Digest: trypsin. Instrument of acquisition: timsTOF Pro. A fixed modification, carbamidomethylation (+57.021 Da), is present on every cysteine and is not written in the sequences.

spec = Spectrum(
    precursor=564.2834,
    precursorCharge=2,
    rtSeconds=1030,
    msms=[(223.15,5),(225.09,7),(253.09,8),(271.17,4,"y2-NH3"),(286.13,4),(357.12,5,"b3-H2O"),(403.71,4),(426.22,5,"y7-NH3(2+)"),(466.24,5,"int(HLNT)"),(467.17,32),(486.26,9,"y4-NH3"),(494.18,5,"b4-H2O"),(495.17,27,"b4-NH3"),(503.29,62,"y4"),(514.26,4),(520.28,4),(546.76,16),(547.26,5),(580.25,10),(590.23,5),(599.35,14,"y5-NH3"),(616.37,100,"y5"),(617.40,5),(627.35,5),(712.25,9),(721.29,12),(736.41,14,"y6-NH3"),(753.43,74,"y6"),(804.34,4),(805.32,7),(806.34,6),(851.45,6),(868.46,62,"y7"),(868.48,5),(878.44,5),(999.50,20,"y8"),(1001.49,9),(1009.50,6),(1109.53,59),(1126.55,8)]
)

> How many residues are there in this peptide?
Peptide length = 9 residues.

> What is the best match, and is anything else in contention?
QMDHLNTLR
Estimated confidence: confident, 99%
Other contenders: none found

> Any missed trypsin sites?
Zero.

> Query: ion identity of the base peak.
It is y5 at m/z 616.37: the last 5 residues (LNTLR), charge 1+.

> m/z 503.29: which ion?
mz=503.29; ion=y4; description=the last 4 residues (NTLR), charge 1+

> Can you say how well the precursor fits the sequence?
With a calculated m/z of 564.2849, the error comes to -2.7 ppm.